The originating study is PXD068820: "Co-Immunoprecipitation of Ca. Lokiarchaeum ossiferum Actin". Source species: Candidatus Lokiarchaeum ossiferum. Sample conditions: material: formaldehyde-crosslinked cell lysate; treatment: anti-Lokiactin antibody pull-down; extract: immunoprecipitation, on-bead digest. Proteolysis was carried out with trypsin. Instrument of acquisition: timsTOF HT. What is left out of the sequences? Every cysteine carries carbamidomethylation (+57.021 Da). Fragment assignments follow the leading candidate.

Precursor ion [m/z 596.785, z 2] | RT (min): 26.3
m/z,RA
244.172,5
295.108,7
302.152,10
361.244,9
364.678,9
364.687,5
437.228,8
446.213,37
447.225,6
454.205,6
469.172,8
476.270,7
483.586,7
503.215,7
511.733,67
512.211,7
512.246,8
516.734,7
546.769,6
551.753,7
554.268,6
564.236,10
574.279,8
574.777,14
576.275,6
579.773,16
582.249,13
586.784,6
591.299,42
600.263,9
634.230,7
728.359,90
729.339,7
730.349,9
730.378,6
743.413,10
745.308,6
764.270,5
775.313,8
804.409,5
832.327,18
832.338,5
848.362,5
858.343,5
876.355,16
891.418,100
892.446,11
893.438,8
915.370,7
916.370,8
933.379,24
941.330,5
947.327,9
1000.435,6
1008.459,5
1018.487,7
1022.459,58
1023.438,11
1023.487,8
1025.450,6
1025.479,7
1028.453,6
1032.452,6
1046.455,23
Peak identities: {"y3 +TIK": 361.244, "y4 +D": 476.270, "y5 +D": 591.299, "y6 +H": 728.359, "y6^2+": 364.678, "y7 +Y": 891.418, "y7^2+": 446.213, "y8 +M": 1022.459, "y8^2+": 511.733, "b3 +GIM": 302.152, "b7": 832.327, "b8 +T": 933.379, "b9 +I": 1046.455, "y8-NH3^2+": 503.215, "b8-H2O": 915.370, "b9-H2O": 1028.453, "int. MY": 295.108, "b8-H2O 13C": 916.370}
Best match: GIMYHDDTIK
Estimated probability: 0.99
Theoretical neutral mass: 1191.5594 Da; Cleavages seen: 8 of 9; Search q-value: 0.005; Protein: Solute-binding protein family 5 domain-containing protein (NEF87_000722, A0ABY6HPX9); Neutral mass: 1191.555 Da